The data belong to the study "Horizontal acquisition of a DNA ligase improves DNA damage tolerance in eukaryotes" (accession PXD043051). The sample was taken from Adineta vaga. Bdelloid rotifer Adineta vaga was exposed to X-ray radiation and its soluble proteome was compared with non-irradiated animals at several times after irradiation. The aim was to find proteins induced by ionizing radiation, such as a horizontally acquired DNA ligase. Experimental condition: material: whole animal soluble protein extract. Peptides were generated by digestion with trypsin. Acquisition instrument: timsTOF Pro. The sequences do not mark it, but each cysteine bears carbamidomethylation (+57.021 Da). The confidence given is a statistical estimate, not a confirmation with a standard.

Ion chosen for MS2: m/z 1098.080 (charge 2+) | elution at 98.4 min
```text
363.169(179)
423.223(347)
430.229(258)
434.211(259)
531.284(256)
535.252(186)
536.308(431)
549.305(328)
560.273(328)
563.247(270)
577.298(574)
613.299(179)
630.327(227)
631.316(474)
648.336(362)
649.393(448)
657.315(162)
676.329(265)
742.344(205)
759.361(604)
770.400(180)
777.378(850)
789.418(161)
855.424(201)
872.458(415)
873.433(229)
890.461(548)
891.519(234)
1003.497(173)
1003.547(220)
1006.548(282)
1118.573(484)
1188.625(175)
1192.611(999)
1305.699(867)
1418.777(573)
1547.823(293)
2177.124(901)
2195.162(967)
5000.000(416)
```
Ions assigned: 363.169 = int. TNF; 423.223 = y_3; 430.229 = b_4; 536.308 = y_4; 549.305 = a_5; 560.273 = b_5-17; 577.298 = b_5; 630.327 = b_6-18; 631.316 = b_6-17; 648.336 = b_6; 649.393 = y_5; 759.361 = b_7-18; 777.378 = b_7; 872.458 = b_8-18; 873.433 = b_8-17; 890.461 = b_8; 891.519 = y_7; 1003.547 = b_9; 1006.548 = y_8; 1118.573 = b_10; 1192.611 = y_10; 1305.699 = y_11; 1418.777 = y_12; 1547.823 = y_13; 2195.162 = prec
Matches:
#1 TLTNFAEIIDADEILLFEK (99%)
Modifications: none; Calculated mass: 2194.1409 Da; Intensity explained: 74%; Bond coverage: 12 of 18; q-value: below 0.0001; Order not fixed by the main ion series: T1-N4, E13-I14, F17-K19